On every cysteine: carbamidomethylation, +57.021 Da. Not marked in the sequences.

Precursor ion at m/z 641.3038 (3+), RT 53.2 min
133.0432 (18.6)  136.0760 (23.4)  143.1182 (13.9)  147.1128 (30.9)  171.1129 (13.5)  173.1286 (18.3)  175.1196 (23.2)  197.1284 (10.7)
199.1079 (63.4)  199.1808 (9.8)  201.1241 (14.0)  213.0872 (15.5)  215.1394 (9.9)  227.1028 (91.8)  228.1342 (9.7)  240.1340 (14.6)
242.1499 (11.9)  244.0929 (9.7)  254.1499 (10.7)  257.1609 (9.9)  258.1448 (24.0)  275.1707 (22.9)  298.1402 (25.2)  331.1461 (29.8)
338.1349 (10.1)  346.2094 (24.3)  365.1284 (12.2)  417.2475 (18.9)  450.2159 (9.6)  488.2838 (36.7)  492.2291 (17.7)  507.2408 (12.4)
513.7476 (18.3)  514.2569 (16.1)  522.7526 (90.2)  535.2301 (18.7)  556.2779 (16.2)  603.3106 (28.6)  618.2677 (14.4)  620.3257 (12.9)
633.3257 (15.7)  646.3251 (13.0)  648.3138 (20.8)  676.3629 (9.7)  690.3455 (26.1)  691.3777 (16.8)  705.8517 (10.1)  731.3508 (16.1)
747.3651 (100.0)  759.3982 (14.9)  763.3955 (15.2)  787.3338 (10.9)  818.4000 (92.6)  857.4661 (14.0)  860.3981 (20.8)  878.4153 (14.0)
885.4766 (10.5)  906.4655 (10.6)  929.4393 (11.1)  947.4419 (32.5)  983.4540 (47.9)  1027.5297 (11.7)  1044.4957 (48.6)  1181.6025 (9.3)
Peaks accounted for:
133.0432: imm(C(cam))
143.1182: a2
147.1128: y1
171.1129: b2
197.1284: int(LT-18)
199.1079: int(EP-28)
215.1394: int(LT)
227.1028: int(EP)
257.1609: y2-18
258.1448: y2-17
275.1707: y2
298.1402: int(PEA)
331.1461: b3
346.2094: y3
365.1284: int(GCF)
417.2475: y4
488.2838: y5
507.2408: a5
513.7476: y11-18^2
522.7526: y11^2
535.2301: b5
603.3106: y6
620.3257: a6
648.3138: b6
690.3455: y7
731.3508: b7-18
747.3651: y8
818.4000: y9
860.3981: b8-18
878.4153: b8
929.4393: y10-18
947.4419: y10
1044.4957: y11
Rank 1: LGCFGLTEPEAGSDAAAQK
Confidence in the match: confident, 99%
Formula: C81H128N22O30S; Theoretical neutral mass: 1920.8887 Da; Mass error: +0.4 ppm; Bond coverage: 15 of 18; Precursor neutral mass: 1920.890 Da

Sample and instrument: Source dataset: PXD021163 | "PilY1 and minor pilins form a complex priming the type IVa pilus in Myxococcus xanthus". The sample was prepared from Myxococcus xanthus DK 1622. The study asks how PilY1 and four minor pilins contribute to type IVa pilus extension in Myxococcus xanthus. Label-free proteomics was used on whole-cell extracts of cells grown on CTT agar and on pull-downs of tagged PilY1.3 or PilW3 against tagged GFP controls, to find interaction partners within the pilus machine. Sample details: strain: DK1622 derivative. The peptides come from proteins digested with trypsin. Acquisition instrument: Q Exactive.